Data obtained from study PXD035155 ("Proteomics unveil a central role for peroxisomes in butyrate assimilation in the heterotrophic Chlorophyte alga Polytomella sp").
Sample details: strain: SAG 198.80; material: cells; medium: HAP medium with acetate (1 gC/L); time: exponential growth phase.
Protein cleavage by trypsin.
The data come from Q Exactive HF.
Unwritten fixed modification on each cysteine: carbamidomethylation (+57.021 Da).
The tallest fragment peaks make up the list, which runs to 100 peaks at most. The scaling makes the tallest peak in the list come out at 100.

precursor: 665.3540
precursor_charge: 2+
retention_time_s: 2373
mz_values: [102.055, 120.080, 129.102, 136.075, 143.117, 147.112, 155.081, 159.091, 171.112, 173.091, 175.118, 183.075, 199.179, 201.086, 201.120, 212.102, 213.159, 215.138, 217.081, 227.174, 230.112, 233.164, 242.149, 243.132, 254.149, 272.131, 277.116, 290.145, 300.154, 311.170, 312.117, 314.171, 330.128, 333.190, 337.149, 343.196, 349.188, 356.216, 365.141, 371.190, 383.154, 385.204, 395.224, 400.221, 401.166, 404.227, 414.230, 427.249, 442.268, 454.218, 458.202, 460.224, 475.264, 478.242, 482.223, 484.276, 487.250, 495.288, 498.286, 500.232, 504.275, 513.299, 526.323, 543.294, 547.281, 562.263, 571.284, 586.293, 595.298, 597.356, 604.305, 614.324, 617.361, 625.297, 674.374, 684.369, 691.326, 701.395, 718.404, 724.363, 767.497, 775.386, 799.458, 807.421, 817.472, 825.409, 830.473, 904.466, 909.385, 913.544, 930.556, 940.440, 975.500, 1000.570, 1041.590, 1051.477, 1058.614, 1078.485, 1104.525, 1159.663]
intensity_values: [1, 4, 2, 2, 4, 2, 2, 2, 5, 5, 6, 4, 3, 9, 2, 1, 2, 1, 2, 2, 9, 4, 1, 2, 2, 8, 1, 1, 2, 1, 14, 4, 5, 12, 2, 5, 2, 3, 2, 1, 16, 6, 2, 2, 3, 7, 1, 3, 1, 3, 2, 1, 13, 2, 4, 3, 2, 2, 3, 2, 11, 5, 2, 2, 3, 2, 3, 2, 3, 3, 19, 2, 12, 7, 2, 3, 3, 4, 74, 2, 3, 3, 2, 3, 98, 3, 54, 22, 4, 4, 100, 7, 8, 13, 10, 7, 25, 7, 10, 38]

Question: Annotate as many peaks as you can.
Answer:
- y7, 830.473
- y5, 604.305
- b4-18, 383.154
- b3-18, 312.117
- y4, 475.264
- y9, 1000.570
- y2, 333.190
- b2, 201.086
- y3, 404.227
- int IEAA, 385.204
- a2, 173.091
- b3, 330.128
- b2-18, 183.075
- int IEA, 314.171
- b5-18, 482.223
- int LIE, 356.216
- b4, 401.166
- y1, 147.112
- b5, 500.232
- y1-18, 129.102
- y5-18, 586.293
- imm(W), 159.091
- int EAV, 300.154
- int EAAW, 458.202
- int AEAV, 371.190
- a1, 102.055

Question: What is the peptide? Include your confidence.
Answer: EAEAVLIEAAWK
Conf.: 99%
Competing matches: nothing close

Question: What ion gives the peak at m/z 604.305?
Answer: The m/z 604.305 peak is y5, meaning the last 5 residues (EAAWK), charge 1+.

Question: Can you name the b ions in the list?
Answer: b2, b3, b4 and b5.

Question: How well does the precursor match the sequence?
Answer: The m/z should be 665.3561 in theory, so the error is -3.1 ppm.

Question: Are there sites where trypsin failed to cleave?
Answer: It has none.